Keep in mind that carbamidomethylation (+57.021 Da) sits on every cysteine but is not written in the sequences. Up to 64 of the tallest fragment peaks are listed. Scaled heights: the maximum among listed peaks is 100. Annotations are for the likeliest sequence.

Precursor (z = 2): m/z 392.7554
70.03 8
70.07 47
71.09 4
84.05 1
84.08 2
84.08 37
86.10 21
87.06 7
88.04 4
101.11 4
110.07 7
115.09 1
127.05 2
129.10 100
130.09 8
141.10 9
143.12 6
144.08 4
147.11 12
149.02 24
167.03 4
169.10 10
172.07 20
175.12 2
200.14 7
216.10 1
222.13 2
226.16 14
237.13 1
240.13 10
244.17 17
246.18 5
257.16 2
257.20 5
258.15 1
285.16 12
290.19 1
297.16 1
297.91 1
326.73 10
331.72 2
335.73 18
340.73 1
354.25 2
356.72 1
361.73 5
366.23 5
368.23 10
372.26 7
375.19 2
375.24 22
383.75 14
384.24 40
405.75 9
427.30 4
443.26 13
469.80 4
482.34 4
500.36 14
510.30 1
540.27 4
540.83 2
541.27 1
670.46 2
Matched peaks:
129.10  y1-18
70.07  imm P
384.24  precursor-17(2+)
84.08  imm K-17
86.10  imm L/I
172.07  b2
335.73  y6(2+)
244.17  y2
383.75  precursor-18(2+)
500.36  y4
226.16  y2-18
147.11  y1
285.16  b3
130.09  y1-17
372.26  y3
87.06  a1
144.08  a2
101.11  imm K
482.34  y4-18
427.30  int GIKK
354.25  y3-18
257.16  a3
670.46  y6
Top hit: NGIKKPK
Confidence: near certain
Other possibilities: none
PTMs: none
Chemical formula: C35H65N11O9
Mass error: -0.5 ppm
Intensity explained: 66%
Bond coverage: 6 of 6
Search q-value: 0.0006
Measured neutral mass: 783.496 Da
Stretches of unproven order: none

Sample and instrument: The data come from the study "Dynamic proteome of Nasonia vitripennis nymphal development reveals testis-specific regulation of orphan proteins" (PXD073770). The sample material stems from Nasonia vitripennis. Proteins were digested with trypsin. For these measurements the instrument was Q Exactive HF.